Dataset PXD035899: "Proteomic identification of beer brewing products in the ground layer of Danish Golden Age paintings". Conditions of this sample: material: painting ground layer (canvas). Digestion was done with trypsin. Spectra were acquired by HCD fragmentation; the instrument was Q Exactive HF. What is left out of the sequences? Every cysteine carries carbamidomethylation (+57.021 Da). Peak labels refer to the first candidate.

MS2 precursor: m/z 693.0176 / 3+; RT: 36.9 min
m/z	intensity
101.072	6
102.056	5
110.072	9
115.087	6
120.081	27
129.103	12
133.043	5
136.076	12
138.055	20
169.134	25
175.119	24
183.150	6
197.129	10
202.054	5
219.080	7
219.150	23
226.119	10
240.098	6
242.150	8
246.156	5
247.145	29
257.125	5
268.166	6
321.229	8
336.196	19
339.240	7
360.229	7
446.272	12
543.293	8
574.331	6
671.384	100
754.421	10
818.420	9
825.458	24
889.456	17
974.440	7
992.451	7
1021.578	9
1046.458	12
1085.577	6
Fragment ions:
ion	m/z
immonium Q	101.07
immonium F	120.08
immonium C(cam)	133.04
int PV-CO	169.13
y1	175.12
int PV	197.13
int AM(+15.99)	219.08
a2	219.15
int PQ	226.12
int LQ	242.15
y2	246.16
b2	247.15
int QQ	257.13
int PVA	268.17
y6++	336.20
b3	360.23
y4	446.27
y10++	543.29
y5	574.33
y6	671.38
y7-CH4SO	754.42
y7	818.42
y8-CH4SO	825.46
y8	889.46
b8-H2O	974.44
b8	992.45
y10-CH4SO	1021.58
y10	1085.58
Peptide candidates:
  VFLQQQ(+0.98)CSPVAM(+15.99)PQSLAR [35%]
  VFLQQ(+0.98)QCSPVAM(+15.99)PQSLAR [30%]
  VFLQ(+0.98)QQCSPVAM(+15.99)PQSLAR [30%]